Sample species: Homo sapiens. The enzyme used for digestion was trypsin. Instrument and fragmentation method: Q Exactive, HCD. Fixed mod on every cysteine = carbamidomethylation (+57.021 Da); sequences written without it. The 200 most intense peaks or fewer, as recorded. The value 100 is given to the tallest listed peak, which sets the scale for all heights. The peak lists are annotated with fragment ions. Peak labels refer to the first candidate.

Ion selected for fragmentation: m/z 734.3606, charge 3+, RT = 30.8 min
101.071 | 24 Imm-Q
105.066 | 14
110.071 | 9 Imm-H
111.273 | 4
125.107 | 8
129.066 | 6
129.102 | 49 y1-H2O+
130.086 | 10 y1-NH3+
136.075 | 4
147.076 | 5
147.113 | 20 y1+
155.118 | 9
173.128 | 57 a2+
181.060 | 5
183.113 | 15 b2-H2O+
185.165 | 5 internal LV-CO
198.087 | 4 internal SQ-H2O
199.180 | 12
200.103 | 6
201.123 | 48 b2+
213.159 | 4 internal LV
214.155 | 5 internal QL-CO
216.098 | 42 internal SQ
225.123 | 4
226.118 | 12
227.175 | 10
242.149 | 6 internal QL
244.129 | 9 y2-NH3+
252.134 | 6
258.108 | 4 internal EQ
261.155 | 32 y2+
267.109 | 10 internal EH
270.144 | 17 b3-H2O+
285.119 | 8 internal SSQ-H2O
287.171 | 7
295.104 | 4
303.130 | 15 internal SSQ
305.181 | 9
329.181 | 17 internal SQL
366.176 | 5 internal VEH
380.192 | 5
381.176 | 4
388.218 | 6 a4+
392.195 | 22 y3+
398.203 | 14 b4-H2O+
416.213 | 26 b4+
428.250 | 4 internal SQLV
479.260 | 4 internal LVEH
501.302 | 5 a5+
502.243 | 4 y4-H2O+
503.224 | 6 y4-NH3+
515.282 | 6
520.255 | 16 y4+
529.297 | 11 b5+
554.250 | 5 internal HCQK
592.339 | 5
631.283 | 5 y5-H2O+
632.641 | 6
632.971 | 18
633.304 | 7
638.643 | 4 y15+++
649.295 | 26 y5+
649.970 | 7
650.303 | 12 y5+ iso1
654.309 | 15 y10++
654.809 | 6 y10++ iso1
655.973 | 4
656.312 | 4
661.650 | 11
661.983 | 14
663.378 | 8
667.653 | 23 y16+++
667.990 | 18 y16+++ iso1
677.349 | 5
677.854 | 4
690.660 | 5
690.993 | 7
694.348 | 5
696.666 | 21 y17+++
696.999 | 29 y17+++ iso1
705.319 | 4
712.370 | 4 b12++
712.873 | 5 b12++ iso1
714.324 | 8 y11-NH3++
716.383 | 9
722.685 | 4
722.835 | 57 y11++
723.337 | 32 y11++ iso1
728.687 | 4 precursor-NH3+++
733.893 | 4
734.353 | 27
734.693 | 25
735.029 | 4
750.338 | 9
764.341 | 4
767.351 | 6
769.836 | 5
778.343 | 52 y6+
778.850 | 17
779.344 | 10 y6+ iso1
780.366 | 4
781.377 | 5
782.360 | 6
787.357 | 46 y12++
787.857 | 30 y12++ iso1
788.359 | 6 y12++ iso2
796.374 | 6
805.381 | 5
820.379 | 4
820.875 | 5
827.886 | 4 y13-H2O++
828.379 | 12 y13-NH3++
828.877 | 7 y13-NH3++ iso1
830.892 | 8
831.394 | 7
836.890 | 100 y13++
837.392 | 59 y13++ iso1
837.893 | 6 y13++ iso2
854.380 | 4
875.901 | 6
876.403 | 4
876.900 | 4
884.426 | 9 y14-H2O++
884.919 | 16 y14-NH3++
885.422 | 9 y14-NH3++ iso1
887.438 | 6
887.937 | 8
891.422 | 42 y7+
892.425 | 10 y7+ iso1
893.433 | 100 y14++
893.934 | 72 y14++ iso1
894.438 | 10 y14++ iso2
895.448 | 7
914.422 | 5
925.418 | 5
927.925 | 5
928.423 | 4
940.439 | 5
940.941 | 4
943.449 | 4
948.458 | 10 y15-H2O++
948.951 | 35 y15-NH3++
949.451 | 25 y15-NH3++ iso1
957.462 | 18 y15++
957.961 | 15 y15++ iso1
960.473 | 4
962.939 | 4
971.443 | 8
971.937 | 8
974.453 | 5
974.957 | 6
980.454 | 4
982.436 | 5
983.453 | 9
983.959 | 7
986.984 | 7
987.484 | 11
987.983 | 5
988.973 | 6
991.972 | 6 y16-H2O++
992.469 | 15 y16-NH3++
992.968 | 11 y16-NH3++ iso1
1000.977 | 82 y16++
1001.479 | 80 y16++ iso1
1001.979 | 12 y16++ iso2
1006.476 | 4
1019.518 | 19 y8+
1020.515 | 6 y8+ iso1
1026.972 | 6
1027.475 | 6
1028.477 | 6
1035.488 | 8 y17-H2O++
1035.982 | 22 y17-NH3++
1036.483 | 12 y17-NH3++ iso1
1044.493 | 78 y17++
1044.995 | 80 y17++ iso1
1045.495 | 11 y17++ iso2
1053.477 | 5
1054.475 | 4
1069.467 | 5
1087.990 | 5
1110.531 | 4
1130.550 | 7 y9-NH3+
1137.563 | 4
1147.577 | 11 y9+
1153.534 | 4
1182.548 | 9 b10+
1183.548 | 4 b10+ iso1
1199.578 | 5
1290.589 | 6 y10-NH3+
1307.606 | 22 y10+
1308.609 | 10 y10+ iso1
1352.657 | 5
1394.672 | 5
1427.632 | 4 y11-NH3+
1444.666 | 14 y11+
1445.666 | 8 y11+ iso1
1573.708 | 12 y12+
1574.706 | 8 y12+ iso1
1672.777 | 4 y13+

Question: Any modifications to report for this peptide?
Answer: No.

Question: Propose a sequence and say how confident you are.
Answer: LSSQLVEHCQKLEEQMNK, 99%